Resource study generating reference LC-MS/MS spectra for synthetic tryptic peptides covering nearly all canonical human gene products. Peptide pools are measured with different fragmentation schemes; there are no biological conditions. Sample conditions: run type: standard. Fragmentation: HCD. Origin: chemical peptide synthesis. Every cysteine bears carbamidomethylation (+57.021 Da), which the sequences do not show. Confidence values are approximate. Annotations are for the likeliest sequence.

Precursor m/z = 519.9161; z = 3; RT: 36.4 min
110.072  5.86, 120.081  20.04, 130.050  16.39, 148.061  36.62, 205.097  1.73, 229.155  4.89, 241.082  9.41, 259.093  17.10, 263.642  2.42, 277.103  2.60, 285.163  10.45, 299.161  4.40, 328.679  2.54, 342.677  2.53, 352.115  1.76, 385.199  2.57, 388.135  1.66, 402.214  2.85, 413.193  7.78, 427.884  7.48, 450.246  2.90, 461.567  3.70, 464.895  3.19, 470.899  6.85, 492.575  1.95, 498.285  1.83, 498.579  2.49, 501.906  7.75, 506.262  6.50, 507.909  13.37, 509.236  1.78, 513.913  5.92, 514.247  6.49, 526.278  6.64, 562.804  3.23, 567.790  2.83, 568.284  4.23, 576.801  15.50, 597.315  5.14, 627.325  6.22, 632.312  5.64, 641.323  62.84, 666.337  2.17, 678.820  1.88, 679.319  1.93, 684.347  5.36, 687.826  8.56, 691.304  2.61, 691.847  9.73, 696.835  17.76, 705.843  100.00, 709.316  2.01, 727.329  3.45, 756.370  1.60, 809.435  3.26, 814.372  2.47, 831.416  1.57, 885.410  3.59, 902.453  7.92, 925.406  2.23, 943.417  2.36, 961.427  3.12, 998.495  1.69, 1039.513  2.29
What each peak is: 705.843 -> b13²⁺; 641.323 -> b12²⁺; 148.061 -> y1; 120.081 -> immonium F; 696.835 -> b13-H2O²⁺; 259.093 -> y2-H2O; 130.050 -> y1-H2O; 576.801 -> b11²⁺; 902.453 -> b9; 413.193 -> b4; 526.278 -> b5; 514.247 -> precursor-H2O³⁺ 13C; 513.913 -> precursor-H2O³⁺; 110.072 -> immonium H; 632.312 -> b12-H2O²⁺; 684.347 -> b7; 597.315 -> b6; 299.161 -> b6²⁺; 727.329 -> y6; 961.427 -> y8; 567.790 -> b11-H2O²⁺; 277.103 -> y2; 385.199 -> a4; 342.677 -> b7²⁺; 263.642 -> b5²⁺; 943.417 -> y8-H2O; 1039.513 -> b10; 666.337 -> b7-H2O; 709.316 -> y6-H2O; 498.285 -> a5; 509.236 -> internal HIEE; 205.097 -> b2; 388.135 -> y3-H2O; 831.416 -> b8
Peptide: FGAHLASFAHIEEE
Match confidence: secure
Chemical formula: C71H100N18O22
Monoisotopic mass: 1556.7260 Da
Precursor mass error: +0.3 ppm
Precursor neutral mass: 1556.726 Da
Order taken from the database: F1-G2, A3-H4